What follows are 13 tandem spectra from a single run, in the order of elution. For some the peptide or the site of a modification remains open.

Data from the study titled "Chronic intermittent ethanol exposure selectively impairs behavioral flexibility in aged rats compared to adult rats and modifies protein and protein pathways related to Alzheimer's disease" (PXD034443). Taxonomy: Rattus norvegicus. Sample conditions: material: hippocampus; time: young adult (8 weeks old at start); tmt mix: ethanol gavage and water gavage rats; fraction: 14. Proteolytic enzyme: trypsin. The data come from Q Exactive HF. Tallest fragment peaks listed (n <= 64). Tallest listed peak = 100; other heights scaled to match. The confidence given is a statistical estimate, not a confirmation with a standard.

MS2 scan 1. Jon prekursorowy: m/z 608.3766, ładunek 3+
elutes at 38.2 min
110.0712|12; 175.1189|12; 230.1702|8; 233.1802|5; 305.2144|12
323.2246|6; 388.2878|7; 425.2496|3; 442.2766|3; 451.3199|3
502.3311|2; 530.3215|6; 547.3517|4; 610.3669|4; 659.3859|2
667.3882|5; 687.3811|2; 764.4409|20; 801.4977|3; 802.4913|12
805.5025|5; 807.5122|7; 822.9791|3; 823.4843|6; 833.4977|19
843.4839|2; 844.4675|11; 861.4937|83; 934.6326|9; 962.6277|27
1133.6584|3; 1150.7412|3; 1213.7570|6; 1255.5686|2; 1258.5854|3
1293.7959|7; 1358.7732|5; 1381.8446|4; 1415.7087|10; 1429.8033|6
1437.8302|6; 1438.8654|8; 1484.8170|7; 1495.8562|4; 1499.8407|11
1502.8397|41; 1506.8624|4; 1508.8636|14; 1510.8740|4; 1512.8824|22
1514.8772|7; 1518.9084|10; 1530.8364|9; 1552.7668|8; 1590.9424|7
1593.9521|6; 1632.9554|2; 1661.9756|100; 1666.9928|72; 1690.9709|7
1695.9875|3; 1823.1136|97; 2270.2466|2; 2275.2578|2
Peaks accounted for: [(175.1189, "y1+"), (442.2766, "y4+"), (610.3669, "y6+"), (667.3882, "y7+"), (764.4409, "y8+"), (861.4937, "y9+"), (1293.7959, "y10+"), (530.3215, "b2+"), (962.6277, "b3+"), (1213.7570, "b6+"), (1381.8446, "b8+"), (1438.8654, "b9+"), (425.2496, "y4-NH3+"), (844.4675, "y9-NH3+"), (502.3311, "a2+"), (934.6326, "a3+"), (1823.1136, "precursor+"), (305.2144, "intact tag")]
Suggested sequence: (+304.21)-PQK(+304.21)PPGPAGPIR
Confidence in the match: 0.99
Also possible: none
Calculated monoisotopic mass: 1822.1074 Da | Explained intensity: 39% | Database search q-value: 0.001 | Organism: Rattus norvegicus | Precursor neutral mass: 1822.108 Da | Termini: one end was not made by the enzyme

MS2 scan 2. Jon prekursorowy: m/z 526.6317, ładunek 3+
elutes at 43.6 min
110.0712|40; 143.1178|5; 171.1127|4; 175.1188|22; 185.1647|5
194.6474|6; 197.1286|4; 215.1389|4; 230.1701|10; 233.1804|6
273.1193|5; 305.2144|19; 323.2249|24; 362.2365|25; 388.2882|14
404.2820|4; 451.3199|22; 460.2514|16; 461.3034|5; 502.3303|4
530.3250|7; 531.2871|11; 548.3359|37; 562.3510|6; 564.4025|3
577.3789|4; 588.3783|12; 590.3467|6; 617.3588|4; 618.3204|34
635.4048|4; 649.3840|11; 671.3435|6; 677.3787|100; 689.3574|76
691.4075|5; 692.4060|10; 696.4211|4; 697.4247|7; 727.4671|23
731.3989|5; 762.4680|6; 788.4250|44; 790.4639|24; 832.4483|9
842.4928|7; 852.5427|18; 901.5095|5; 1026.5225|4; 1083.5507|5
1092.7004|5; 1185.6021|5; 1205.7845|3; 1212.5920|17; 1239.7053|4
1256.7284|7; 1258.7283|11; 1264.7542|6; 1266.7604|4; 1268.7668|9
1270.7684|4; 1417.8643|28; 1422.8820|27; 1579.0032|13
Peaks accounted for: [(175.1188, "y1+"), (460.2514, "y4+"), (531.2871, "y5+"), (618.3204, "y6+"), (689.3574, "y7+"), (788.4250, "y8+"), (901.5095, "y9+"), (548.3359, "b2+"), (677.3787, "b3+"), (790.4639, "b4+"), (273.1193, "y2-NH3+"), (671.3435, "y7-H2O+"), (530.3250, "b2-H2O+"), (649.3840, "a3+"), (762.4680, "a4+"), (143.1178, "VA-CO internal"), (171.1127, "VA internal"), (562.3510, "K(+304.21)E internal"), (305.2144, "intact tag")]
Suggested sequence: DK(+304.21)ELVASAGLDR
Confidence in the match: 0.99
Also possible: none
Calculated monoisotopic mass: 1576.8745 Da | Explained intensity: 50% | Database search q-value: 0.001 | Organism: Rattus norvegicus | Precursor neutral mass: 1576.873 Da

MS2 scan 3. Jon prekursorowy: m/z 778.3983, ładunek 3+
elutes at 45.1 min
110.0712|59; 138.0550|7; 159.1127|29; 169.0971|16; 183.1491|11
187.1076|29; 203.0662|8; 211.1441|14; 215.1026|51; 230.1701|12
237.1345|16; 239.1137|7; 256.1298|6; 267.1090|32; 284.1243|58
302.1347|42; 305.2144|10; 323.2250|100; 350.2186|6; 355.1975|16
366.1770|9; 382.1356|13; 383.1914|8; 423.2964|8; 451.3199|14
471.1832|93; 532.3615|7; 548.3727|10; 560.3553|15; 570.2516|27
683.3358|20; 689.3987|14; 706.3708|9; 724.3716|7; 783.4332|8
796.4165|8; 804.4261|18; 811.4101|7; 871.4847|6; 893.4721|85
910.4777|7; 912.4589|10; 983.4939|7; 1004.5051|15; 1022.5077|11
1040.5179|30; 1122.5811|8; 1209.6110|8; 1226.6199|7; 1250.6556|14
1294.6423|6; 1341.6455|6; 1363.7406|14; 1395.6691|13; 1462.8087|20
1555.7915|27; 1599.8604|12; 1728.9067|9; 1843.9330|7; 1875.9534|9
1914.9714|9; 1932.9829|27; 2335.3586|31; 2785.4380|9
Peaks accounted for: [(471.1832, "y4+"), (570.2516, "y5+"), (683.3358, "y6+"), (796.4165, "y7+"), (893.4721, "y8+"), (1122.5811, "y10+"), (1209.6110, "y11+"), (1004.5051, "y9-NH3+"), (1294.6423, "b11-H2O+"), (284.1243, "N(+0.98)SV-H2O internal"), (302.1347, "N(+0.98)SV internal"), (350.2186, "LVH internal"), (366.1770, "VHE internal"), (382.1356, "HED internal"), (423.2964, "PLLV internal"), (560.3553, "PLLVH internal"), (689.3987, "PLLVHE internal"), (110.0712, "imm(H)"), (305.2144, "intact tag")]
Suggested sequence: (+304.21)-VN(+0.98)SVGSSTSSTQPLLVHEDA
Confidence in the match: 0.80
Also possible: none
Precursor neutral mass: 2332.173 Da

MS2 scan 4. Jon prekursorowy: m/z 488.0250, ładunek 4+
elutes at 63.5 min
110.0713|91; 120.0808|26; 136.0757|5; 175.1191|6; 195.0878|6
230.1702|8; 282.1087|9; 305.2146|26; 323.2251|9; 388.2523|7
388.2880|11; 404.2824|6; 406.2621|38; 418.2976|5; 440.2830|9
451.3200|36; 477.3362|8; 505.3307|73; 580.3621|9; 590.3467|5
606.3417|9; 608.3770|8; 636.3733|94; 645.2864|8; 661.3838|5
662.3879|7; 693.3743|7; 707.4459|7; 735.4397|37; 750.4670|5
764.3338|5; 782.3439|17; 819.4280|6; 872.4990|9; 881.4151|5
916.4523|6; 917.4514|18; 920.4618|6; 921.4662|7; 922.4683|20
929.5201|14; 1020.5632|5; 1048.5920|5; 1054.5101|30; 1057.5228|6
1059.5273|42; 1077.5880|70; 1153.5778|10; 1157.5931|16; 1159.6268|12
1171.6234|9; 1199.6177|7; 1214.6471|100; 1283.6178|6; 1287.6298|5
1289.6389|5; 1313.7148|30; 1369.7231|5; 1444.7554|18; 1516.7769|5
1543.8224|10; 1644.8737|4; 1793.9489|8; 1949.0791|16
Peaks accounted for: none made
Suggested sequence: unidentified
Precursor neutral mass: 1948.071 Da

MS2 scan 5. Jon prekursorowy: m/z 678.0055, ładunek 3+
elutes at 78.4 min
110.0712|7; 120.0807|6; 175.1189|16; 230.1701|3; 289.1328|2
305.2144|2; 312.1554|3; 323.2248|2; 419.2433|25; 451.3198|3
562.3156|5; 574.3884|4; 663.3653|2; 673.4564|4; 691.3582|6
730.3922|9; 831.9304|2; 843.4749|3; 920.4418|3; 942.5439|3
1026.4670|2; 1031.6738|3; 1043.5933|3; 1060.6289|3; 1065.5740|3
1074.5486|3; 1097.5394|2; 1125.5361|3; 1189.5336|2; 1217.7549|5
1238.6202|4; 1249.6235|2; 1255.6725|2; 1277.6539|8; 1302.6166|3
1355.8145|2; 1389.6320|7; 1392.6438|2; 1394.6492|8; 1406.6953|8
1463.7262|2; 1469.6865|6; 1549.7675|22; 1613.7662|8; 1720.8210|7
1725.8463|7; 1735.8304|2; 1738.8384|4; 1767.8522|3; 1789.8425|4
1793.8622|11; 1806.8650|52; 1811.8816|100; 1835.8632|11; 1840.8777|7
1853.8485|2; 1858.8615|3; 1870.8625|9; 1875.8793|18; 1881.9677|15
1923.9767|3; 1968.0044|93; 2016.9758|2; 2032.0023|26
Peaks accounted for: [(175.1189, "y1+"), (419.2433, "y3+"), (730.3922, "y6+"), (843.4749, "y7+"), (942.5439, "y8+"), (1043.5933, "y9+"), (562.3156, "b3+"), (691.3582, "b4+"), (1189.5336, "b8+"), (1302.6166, "b9+"), (1613.7662, "b12+"), (289.1328, "y2-NH3+"), (1277.6539, "y11-CH4SO+"), (1406.6953, "y12-CH4SO+"), (1026.4670, "b7-CH4SO+"), (1125.5361, "b8-CH4SO+"), (1238.6202, "b9-CH4SO+"), (1549.7675, "b12-CH4SO+"), (663.3653, "a4+"), (2032.0023, "precursor+"), (305.2144, "intact tag")]
Suggested sequence: (+304.21)-GAEEM(+15.99)ETVIPVDIMR and a sodium ion in place of a proton (+21.982 Da), position not fixed by the fragments
Confidence in the match: 0.40
Also possible: none
Precursor neutral mass: 2030.995 Da

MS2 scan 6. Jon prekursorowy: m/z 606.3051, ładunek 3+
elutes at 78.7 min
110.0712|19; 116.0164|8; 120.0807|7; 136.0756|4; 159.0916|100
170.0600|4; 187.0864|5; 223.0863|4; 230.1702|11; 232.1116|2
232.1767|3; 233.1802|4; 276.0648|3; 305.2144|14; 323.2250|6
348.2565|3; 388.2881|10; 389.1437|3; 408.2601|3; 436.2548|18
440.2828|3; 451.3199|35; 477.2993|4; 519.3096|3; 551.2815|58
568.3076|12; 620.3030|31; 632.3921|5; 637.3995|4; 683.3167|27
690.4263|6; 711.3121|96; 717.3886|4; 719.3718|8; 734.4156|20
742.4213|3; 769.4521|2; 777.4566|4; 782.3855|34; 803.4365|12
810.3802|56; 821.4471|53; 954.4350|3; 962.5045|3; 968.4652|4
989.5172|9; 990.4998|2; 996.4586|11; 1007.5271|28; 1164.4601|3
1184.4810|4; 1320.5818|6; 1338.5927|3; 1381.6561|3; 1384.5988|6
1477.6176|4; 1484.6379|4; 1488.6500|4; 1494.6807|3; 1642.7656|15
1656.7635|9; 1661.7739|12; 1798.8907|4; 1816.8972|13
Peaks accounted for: [(451.3199, "y1+"), (637.3995, "y2+"), (734.4156, "y3+"), (821.4471, "y4+"), (1007.5271, "y5+"), (1381.6561, "y8+"), (436.2548, "b1+"), (551.2815, "b2+"), (711.3121, "b3+"), (810.3802, "b4+"), (996.4586, "b5+"), (717.3886, "y3-NH3+"), (803.4365, "y4-H2O+"), (989.5172, "y5-H2O+"), (990.4998, "y5-NH3+"), (408.2601, "a1+"), (683.3167, "a3+"), (782.3855, "a4+"), (968.4652, "a5+"), (1816.8972, "precursor+"), (276.0648, "DC(+57.02) internal"), (159.0916, "imm(W)"), (305.2144, "intact tag")]
Suggested sequence: (+304.21)-MDC(+57.02)VWSN(-17.03)WK(+304.21)
Confidence in the match: 0.75
Also possible: none
Precursor neutral mass: 1815.893 Da

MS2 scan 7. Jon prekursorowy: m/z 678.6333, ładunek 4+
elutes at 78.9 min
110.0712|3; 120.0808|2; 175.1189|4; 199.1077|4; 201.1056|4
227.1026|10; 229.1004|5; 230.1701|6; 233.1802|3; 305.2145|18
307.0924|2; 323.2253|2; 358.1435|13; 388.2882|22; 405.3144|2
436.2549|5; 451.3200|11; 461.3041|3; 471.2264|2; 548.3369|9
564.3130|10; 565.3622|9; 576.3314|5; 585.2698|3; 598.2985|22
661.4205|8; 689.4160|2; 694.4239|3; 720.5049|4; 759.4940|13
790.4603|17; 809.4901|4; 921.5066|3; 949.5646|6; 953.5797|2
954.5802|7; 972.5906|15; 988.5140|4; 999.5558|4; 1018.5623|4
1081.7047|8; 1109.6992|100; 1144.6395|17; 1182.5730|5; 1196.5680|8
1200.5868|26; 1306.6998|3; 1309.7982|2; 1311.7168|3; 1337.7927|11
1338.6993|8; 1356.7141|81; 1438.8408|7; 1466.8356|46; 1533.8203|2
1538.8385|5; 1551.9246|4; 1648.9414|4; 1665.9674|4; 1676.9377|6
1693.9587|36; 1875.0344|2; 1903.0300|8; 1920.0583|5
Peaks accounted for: [(451.3200, "y1+"), (548.3369, "y2+"), (661.4205, "y3+"), (921.5066, "y5+"), (1018.5623, "y6+"), (436.2549, "b1+"), (564.3130, "b2+"), (1109.6992, "b4+"), (1337.7927, "b6+"), (1466.8356, "b7+"), (790.4603, "b8++"), (1693.9587, "b9+"), (1920.0583, "b11+"), (1356.7141, "y9-H2O+"), (1676.9377, "b9-NH3+"), (1903.0300, "b11-NH3+"), (1081.7047, "a4+"), (1309.7982, "a6+"), (1438.8408, "a7+"), (1665.9674, "a9+"), (199.1077, "PE-CO internal"), (201.1056, "PM-CO internal"), (227.1026, "PE internal"), (229.1004, "PM internal"), (358.1435, "PME internal"), (471.2264, "PMEI internal"), (585.2698, "PMEIN internal"), (305.2145, "intact tag")]
Suggested sequence: (+304.21)-MQLK(+304.21)PMEINPEMLN(-17.03)K(+304.21)
Confidence in the match: 0.20
Also possible: (+304.21)-MQLK(+304.21)PMEIN(-17.03)PEMLNK(+304.21) [0.15]
Precursor neutral mass: 2710.504 Da

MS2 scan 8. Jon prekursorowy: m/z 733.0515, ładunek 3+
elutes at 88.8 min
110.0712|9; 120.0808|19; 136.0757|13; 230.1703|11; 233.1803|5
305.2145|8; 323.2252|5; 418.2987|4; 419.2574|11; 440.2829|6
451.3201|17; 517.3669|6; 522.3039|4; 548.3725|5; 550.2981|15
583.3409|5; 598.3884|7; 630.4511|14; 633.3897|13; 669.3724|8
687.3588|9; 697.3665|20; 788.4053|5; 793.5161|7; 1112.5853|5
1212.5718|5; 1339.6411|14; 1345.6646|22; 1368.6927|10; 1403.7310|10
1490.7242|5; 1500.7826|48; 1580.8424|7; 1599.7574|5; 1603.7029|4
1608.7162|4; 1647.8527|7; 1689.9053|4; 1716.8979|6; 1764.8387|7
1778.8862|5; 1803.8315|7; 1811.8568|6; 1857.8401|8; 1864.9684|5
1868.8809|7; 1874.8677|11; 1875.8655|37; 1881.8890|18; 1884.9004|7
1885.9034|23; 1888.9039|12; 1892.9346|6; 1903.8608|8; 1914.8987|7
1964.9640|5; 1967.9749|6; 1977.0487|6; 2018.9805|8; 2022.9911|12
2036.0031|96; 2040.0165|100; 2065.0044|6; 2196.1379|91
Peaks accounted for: [(451.3201, "y1+"), (598.3884, "y2+"), (1403.7310, "y9+"), (1500.7826, "y10+"), (1647.8527, "y11+"), (1778.8862, "y12+"), (419.2574, "b1+"), (550.2981, "b2+"), (697.3665, "b3+"), (1368.6927, "b9+"), (1599.7574, "b11+"), (522.3039, "a2+"), (669.3724, "a3+"), (120.0808, "imm(F)"), (305.2145, "intact tag")]
Suggested sequence: (+304.21)-NMFPPNLVEAC(+57.02)FK(+304.21) with a sodium ion in place of a proton (+21.982 Da) (unlocalised)
Confidence in the match: 0.90
Also possible: none
Precursor neutral mass: 2196.133 Da

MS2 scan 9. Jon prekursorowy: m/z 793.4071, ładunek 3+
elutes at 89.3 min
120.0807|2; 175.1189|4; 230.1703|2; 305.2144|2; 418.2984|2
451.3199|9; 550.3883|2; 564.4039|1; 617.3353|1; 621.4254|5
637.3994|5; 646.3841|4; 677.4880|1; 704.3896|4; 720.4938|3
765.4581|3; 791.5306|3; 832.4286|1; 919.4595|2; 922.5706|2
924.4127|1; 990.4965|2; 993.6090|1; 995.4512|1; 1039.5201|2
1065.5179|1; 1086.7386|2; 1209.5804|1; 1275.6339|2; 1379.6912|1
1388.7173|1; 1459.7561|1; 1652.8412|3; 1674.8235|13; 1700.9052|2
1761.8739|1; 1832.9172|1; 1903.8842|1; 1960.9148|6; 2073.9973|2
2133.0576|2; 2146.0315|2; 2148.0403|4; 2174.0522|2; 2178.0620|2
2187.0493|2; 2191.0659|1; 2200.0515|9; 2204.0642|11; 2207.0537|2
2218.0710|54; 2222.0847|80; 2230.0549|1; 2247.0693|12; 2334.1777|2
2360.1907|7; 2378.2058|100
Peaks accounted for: none made
Suggested sequence: unknown
Precursor neutral mass: 2377.199 Da

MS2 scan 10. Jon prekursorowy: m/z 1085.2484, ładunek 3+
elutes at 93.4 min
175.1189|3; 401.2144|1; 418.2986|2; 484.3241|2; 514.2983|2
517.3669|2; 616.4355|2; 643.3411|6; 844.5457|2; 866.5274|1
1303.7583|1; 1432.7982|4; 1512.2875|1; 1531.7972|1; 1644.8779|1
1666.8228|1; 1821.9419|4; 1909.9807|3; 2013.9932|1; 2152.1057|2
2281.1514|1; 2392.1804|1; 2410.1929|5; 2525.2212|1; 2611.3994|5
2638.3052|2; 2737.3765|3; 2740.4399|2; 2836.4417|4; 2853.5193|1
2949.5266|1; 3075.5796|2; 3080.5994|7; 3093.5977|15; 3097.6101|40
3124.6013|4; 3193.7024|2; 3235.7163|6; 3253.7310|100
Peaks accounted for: [(175.1189, "y1+"), (401.2144, "y3+"), (514.2983, "y4+"), (643.3411, "y5+"), (1303.7583, "y8+"), (1432.7982, "y9+"), (1644.8779, "y11+"), (2152.1057, "y16+"), (2281.1514, "y17+"), (2410.1929, "y18+"), (2525.2212, "y19+"), (2638.3052, "y20+"), (2737.3765, "y21+"), (2836.4417, "y22+"), (418.2986, "b1+"), (517.3669, "b2+"), (616.4355, "b3+"), (844.5457, "b5+"), (1821.9419, "b14+"), (2611.3994, "b18+"), (2740.4399, "b19+"), (2853.5193, "b20+"), (2392.1804, "y18-H2O+"), (1531.7972, "b22-NH3++"), (3253.7310, "precursor+")]
Suggested sequence: (+304.21)-LVVLDEELEGVSPDELK(+304.21)DELPER with a sodium ion in place of a proton (+21.982 Da); the site is not settled
Confidence in the match: 0.90
Also possible: none
Organism: Rattus norvegicus | Precursor neutral mass: 3252.723 Da

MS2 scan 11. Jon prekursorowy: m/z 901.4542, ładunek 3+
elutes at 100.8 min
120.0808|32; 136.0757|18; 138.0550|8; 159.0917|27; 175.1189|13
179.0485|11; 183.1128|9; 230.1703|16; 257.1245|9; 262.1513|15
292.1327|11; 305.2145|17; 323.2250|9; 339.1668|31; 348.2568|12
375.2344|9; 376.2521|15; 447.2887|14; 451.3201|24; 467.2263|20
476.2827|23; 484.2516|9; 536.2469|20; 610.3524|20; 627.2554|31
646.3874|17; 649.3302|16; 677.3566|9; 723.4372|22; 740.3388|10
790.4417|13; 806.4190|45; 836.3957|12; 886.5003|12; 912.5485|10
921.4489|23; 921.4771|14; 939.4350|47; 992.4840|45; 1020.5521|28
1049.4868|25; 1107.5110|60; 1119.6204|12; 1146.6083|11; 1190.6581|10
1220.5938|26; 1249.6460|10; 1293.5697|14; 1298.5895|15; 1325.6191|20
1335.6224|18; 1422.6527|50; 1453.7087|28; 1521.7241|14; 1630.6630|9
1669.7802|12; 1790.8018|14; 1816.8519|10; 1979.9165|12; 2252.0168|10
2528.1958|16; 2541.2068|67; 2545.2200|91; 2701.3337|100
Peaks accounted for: [(451.3201, "y1+"), (912.5485, "y5+"), (1146.6083, "y7+"), (1453.7087, "y9+"), (1669.7802, "y11+"), (1816.8519, "y12+"), (1979.9165, "y13+"), (376.2521, "b1+"), (447.2887, "b2+"), (610.3524, "b3+"), (723.4372, "b4+"), (886.5003, "b5+"), (1249.6460, "b8+"), (1790.8018, "b12+"), (2252.0168, "b16+"), (348.2568, "a1+"), (120.0808, "imm(F)"), (136.0757, "imm(Y)"), (305.2145, "intact tag")]
Suggested sequence: (+304.21)-AAYIYFTDFC(+57.02)PDSLFNK(+304.21) plus a sodium ion in place of a proton (+21.982 Da), site not determined
Confidence in the match: 0.90
Also possible: none
Organism: Rattus norvegicus | Precursor neutral mass: 2701.341 Da

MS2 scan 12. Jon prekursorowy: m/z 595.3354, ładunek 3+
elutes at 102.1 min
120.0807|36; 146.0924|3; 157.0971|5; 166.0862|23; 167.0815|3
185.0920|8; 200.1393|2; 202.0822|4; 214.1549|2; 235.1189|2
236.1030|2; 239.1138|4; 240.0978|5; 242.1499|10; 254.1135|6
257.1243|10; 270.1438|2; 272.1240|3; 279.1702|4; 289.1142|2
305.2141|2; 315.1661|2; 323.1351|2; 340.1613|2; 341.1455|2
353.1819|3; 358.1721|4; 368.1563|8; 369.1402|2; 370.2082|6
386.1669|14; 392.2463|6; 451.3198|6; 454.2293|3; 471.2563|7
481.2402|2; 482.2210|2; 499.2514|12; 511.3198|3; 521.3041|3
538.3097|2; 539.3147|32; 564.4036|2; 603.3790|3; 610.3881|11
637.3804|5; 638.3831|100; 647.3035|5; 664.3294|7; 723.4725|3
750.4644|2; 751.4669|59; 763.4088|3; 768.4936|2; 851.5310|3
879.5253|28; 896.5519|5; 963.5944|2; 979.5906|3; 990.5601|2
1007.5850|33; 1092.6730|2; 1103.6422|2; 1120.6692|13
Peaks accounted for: [(166.0862, "y1+"), (279.1702, "y2+"), (664.3294, "y6+"), (392.2463, "b1+"), (539.3147, "b2+"), (638.3831, "b3+"), (751.4669, "b4+"), (879.5253, "b5+"), (1007.5850, "b6+"), (1120.6692, "b7+"), (647.3035, "y6-NH3+"), (521.3041, "b2-H2O+"), (990.5601, "b6-NH3+"), (1103.6422, "b7-NH3+"), (511.3198, "a2+"), (610.3881, "a3+"), (723.4725, "a4+"), (851.5310, "a5+"), (979.5906, "a6+"), (1092.6730, "a7+"), (157.0971, "PS-CO internal"), (167.0815, "PS-H2O internal"), (185.0920, "PS internal"), (202.0822, "SN internal"), (214.1549, "IQ-CO internal"), (242.1499, "IQ internal"), (254.1135, "PSS-H2O internal"), (257.1243, "QQ internal"), (272.1240, "PSS internal"), (289.1142, "SSN internal"), (315.1661, "SNL internal"), (370.2082, "IQQ internal"), (386.1669, "PSSN internal"), (499.2514, "PSSNL internal"), (120.0807, "imm(F)"), (305.2141, "intact tag")]
Suggested sequence: (+304.21)-SFVIQQIPSSNLF
Confidence in the match: 0.99
Also possible: none
Calculated monoisotopic mass: 1782.9841 Da | Explained intensity: 84% | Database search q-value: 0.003 | Organism: Rattus norvegicus | Precursor neutral mass: 1782.984 Da | Termini: one end was not made by the enzyme

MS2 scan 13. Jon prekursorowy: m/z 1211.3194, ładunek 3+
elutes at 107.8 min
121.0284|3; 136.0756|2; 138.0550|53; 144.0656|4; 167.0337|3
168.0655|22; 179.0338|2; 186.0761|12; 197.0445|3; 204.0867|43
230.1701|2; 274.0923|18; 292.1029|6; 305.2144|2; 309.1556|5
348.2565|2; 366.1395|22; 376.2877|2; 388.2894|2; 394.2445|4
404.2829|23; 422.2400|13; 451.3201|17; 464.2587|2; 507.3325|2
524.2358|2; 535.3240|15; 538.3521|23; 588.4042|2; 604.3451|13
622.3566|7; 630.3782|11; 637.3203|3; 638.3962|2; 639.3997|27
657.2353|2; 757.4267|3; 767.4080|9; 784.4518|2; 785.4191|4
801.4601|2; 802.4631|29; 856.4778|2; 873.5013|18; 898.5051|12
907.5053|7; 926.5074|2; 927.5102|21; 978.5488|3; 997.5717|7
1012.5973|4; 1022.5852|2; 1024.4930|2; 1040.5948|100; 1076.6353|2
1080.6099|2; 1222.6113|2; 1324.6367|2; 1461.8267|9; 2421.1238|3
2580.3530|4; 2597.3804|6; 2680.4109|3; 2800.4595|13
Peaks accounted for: [(451.3201, "y1+"), (538.3521, "y2+"), (639.3997, "y3+"), (802.4631, "y4+"), (873.5013, "y5+"), (1024.4930, "y6+"), (1324.6367, "y9+"), (404.2829, "b1+"), (630.3782, "b3+"), (856.4778, "b5+"), (927.5102, "b6+"), (1040.5948, "b7+"), (1461.8267, "b11+"), (784.4518, "y4-H2O+"), (1022.5852, "b7-H2O+"), (376.2877, "a1+"), (1012.5973, "a7+"), (309.1556, "PPN internal"), (422.2400, "IPPN internal"), (524.2358, "PEPEA internal"), (535.3240, "PPNIL internal"), (622.3566, "PPNILS internal"), (637.3203, "PEPEAI internal"), (136.0756, "imm(Y)"), (305.2144, "intact tag")]
Suggested sequence: (+304.21)-VPEPEAIPPNILSYLVTGISVNC(+47.98)AYTSK(+304.21)
Confidence in the match: 0.40
Also possible: none
Precursor neutral mass: 3630.936 Da